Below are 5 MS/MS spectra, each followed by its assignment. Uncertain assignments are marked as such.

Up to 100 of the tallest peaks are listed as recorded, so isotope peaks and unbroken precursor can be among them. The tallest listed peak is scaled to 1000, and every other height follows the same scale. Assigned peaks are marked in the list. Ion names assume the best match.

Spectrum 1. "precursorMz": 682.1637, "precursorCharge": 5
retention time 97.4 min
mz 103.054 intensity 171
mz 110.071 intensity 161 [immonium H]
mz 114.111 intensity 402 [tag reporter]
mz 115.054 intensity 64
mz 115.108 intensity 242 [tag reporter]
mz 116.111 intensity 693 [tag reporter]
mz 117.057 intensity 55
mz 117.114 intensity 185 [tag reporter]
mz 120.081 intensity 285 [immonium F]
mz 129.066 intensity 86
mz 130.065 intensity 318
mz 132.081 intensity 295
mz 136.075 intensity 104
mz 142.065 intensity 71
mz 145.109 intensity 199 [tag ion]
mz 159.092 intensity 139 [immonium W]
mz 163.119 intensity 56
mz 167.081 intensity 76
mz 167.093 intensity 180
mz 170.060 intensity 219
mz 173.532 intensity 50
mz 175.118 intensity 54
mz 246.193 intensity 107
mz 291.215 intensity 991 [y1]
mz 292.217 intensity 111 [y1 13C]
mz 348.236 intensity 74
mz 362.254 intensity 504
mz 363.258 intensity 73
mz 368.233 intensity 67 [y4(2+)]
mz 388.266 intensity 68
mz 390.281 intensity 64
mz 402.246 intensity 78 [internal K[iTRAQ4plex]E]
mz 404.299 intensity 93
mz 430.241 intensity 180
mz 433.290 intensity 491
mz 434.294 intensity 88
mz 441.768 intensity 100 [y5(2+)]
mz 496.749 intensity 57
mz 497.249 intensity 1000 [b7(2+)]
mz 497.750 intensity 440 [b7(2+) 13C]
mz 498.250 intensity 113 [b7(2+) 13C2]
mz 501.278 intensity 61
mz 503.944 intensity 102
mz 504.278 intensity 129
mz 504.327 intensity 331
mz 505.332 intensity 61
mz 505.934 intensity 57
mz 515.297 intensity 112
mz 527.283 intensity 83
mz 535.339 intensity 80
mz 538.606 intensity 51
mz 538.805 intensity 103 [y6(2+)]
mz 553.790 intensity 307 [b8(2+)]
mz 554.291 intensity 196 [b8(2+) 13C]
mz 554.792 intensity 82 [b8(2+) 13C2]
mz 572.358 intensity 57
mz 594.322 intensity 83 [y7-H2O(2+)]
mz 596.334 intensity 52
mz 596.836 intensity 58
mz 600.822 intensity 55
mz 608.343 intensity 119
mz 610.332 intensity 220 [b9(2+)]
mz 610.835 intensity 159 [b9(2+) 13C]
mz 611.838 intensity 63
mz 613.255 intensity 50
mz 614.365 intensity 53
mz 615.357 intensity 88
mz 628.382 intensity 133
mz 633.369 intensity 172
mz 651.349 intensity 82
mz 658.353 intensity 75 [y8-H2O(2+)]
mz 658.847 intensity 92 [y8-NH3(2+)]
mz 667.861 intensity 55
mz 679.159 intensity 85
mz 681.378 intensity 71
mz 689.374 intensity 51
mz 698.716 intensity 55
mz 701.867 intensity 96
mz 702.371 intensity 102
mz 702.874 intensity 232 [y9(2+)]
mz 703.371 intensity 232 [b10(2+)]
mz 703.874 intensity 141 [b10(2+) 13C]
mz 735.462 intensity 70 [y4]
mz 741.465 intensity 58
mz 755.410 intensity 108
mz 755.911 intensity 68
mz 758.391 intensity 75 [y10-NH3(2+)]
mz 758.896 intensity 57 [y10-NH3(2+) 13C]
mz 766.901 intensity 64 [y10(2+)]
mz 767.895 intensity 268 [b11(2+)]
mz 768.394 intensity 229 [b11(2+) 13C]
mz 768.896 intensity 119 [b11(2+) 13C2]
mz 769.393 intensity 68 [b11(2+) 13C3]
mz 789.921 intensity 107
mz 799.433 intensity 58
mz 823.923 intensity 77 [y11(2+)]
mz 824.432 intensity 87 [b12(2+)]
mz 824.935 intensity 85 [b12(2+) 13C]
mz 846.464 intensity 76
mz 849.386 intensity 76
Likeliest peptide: [iTRAQ4plex]-SMGGK[iTRAQ4plex]EDLIWELLNQAQEH[Carbamidomethyl]FGK[iTRAQ4plex]DK[iTRAQ4plex]
Match probability: 0.70
Close rivals: another sequence or form [0.30]
Neutral mass: 3405.782 Da

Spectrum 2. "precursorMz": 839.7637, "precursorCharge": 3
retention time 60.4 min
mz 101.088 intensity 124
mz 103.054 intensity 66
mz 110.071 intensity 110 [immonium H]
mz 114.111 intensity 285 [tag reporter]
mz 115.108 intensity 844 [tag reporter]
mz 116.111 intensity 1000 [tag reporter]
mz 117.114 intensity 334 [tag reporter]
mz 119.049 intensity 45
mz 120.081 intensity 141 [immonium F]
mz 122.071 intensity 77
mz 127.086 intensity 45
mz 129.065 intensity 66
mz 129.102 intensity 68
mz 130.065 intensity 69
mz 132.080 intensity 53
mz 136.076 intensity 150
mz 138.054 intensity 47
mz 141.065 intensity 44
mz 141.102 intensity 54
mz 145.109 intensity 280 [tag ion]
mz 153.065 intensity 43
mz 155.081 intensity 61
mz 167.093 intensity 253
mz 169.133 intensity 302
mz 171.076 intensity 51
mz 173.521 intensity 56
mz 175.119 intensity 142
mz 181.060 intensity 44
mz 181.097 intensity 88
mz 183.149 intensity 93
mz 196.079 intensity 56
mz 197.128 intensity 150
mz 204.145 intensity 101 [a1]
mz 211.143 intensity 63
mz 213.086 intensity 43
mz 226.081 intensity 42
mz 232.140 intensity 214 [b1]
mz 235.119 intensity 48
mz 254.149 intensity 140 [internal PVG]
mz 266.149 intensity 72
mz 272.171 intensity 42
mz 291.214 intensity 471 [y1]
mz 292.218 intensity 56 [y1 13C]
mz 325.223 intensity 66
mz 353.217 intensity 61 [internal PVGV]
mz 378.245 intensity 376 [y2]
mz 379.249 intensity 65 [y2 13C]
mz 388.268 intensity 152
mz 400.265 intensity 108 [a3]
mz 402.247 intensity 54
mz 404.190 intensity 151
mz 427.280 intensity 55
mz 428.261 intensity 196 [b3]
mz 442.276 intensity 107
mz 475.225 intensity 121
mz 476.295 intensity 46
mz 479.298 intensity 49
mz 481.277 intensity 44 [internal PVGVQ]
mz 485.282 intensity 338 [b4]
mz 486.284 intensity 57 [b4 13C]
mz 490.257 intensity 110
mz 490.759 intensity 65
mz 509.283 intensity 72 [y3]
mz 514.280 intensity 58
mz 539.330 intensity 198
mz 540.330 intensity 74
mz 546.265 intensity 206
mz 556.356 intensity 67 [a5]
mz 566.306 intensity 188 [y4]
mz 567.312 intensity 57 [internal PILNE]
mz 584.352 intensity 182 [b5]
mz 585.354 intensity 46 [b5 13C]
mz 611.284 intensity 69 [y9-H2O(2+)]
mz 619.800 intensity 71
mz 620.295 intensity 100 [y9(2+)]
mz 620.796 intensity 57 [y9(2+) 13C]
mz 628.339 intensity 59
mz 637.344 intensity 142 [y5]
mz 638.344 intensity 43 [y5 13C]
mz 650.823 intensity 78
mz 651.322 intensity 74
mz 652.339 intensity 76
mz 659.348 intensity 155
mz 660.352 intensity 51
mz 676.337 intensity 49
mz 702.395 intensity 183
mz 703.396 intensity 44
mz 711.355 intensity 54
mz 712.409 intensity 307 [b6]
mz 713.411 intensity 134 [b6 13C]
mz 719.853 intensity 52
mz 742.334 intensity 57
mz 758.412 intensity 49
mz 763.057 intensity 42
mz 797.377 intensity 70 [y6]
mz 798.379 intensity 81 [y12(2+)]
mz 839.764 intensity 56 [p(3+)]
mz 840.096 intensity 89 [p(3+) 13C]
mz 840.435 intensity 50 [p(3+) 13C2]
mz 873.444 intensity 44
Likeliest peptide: [iTRAQ4plex]-SPVGVQPILNEH[Carbamidomethyl]TFC[Carbamidomethyl]AGMSK[iTRAQ4plex]
Match probability: 0.65
Close rivals: [iTRAQ4plex]-SPVGVQPILNE[Carbamidomethyl]HTFC[Carbamidomethyl]AGMSK[iTRAQ4plex] [0.05]; another sequence or form [0.30]
Neutral mass: 2516.269 Da

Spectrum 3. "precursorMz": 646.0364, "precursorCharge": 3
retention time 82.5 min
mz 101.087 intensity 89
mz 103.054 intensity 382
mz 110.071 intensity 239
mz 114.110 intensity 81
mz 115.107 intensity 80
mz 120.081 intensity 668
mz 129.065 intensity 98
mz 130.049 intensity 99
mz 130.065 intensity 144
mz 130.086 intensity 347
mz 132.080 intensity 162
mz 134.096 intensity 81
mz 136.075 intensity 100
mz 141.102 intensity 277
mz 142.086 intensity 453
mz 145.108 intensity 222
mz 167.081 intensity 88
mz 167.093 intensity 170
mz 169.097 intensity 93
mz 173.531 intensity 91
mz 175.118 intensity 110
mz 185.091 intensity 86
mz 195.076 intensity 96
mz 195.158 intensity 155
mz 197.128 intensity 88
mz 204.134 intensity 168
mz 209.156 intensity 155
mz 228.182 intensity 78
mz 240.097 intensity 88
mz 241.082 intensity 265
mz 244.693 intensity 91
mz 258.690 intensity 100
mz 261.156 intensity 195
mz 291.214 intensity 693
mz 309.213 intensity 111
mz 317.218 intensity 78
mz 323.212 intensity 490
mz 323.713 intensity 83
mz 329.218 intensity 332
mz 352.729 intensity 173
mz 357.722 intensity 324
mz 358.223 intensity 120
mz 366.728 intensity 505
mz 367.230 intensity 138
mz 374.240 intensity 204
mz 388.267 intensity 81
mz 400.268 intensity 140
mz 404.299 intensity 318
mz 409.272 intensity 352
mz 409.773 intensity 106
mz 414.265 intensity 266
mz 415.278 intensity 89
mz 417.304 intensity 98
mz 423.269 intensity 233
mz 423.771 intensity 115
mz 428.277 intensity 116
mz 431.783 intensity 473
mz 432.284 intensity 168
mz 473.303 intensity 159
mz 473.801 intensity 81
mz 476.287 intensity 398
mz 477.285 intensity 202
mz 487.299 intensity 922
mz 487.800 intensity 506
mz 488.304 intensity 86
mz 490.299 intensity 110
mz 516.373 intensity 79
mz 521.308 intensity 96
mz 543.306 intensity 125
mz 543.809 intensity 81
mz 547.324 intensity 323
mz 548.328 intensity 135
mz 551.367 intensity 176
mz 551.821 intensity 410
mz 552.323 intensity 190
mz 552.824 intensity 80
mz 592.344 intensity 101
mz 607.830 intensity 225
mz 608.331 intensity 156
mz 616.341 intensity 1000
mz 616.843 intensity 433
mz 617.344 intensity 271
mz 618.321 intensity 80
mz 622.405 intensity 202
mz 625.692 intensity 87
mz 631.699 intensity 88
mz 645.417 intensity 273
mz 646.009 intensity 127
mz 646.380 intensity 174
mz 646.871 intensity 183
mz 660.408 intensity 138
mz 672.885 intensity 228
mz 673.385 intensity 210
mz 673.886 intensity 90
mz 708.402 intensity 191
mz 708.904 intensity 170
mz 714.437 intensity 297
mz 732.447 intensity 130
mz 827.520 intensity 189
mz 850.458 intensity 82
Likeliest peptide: no reliable match
Neutral mass: 1935.087 Da

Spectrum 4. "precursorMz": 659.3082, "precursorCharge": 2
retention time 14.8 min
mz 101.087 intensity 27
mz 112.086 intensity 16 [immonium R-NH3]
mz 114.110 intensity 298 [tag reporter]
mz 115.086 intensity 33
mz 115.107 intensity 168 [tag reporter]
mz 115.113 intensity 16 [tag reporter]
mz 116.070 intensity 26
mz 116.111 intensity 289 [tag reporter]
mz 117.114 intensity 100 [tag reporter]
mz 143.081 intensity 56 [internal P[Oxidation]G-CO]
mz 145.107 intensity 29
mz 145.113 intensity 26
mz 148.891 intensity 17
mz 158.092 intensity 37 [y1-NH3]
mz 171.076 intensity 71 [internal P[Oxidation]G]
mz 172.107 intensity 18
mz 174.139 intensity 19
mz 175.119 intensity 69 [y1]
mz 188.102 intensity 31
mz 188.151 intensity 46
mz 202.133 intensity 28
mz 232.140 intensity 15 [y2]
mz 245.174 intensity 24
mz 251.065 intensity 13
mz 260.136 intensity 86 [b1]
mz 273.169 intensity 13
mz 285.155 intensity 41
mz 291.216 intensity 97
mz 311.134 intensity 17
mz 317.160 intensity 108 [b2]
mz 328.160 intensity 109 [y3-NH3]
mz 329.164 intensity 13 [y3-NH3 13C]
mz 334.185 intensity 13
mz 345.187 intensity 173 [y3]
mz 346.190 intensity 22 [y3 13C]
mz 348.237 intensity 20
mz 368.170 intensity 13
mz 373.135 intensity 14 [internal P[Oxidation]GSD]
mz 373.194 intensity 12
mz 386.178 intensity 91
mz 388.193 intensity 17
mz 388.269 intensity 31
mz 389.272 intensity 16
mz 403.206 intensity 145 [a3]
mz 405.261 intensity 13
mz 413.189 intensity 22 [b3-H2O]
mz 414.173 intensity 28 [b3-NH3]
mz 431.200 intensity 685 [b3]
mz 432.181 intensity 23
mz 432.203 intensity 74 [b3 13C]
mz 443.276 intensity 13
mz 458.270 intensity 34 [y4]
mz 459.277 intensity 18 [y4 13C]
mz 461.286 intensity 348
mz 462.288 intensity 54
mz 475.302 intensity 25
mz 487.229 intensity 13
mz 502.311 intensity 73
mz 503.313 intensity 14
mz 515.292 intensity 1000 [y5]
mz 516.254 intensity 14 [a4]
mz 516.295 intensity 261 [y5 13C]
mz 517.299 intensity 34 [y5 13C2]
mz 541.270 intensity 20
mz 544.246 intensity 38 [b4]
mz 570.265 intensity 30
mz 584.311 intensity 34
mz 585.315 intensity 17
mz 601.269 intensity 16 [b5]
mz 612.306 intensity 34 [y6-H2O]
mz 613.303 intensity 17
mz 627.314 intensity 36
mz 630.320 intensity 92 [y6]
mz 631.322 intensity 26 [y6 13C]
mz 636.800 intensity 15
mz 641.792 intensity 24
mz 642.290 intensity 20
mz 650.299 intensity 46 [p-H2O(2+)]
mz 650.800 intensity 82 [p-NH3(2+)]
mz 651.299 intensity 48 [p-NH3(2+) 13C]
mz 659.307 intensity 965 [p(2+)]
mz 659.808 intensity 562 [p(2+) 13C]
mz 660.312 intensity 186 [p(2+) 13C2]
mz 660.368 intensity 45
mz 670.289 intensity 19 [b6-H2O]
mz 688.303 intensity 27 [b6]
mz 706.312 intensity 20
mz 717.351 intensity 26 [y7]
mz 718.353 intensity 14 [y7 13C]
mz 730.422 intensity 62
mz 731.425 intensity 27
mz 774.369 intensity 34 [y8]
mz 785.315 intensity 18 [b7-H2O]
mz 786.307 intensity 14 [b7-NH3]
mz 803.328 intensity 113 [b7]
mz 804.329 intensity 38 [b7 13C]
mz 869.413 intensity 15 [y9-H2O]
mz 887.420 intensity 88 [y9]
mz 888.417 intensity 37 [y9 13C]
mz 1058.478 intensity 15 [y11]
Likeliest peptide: [iTRAQ4plex]-DGNP[Oxidation]GSDGLP[Oxidation]GR
Match probability: 0.75
Close rivals: another sequence or form [0.25]
Neutral mass: 1316.602 Da

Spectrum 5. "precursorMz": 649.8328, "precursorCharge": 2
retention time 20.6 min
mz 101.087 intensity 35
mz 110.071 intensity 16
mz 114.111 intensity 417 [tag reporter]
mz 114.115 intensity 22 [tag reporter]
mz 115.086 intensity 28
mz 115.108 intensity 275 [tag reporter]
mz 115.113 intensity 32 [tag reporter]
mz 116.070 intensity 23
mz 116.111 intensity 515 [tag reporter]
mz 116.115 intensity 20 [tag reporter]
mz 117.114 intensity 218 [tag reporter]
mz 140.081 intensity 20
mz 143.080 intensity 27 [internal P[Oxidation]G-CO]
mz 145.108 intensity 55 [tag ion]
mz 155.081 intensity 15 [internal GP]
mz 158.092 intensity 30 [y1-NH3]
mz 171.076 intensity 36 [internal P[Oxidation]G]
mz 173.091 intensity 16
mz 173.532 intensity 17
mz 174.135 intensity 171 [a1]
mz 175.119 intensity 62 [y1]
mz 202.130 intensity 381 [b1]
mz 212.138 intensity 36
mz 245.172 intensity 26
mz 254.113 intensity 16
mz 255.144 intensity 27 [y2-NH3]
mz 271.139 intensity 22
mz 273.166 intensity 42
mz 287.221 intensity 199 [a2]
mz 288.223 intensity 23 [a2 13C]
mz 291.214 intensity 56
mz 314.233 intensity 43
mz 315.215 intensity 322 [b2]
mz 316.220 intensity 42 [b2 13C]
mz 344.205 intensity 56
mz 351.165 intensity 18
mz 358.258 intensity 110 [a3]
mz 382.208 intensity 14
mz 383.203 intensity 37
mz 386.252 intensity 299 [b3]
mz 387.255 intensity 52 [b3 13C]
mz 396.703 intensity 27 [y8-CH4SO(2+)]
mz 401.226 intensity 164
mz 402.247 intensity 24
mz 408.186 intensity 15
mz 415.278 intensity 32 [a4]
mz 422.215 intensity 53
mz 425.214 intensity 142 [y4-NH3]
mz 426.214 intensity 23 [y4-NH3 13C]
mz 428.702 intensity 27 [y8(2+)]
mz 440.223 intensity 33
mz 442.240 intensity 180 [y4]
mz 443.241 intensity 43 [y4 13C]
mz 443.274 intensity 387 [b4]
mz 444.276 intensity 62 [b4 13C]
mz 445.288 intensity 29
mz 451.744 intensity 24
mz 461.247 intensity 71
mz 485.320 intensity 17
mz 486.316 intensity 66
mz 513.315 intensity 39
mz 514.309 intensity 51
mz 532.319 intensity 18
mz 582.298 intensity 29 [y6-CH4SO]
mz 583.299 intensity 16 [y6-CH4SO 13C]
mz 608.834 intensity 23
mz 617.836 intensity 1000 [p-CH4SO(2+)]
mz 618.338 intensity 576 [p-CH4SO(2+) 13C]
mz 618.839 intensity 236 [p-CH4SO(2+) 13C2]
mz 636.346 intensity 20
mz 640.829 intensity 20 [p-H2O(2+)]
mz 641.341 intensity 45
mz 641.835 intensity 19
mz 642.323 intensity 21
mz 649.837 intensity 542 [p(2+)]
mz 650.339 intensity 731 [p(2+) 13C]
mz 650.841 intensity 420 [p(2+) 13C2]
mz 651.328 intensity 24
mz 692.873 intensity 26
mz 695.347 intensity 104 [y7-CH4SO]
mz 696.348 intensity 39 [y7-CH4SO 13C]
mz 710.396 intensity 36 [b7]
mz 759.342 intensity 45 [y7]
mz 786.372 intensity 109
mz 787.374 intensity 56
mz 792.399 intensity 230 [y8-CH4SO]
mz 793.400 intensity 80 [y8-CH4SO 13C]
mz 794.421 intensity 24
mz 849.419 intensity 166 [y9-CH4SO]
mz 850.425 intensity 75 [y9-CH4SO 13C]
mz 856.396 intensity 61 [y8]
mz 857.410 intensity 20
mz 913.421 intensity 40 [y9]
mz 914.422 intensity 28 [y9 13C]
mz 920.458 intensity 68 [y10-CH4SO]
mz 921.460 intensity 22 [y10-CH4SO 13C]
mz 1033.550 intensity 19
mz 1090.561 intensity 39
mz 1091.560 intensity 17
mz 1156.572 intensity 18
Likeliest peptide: [iTRAQ4plex]-GLAGPP[Oxidation]GM[Oxidation]P[Oxidation]GPR
Match probability: 0.75
Close rivals: another sequence or form [0.25]
Neutral mass: 1297.651 Da

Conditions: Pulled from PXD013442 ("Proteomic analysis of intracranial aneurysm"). Material from Homo sapiens was analysed. Sample conditions: material: brain vessel tissue; groups in itraq mix: control and three intracranial aneurysm subgroups (pooled). Digested with trypsin. Mass spectrometer: LTQ Orbitrap. Fragmentation method: HCD.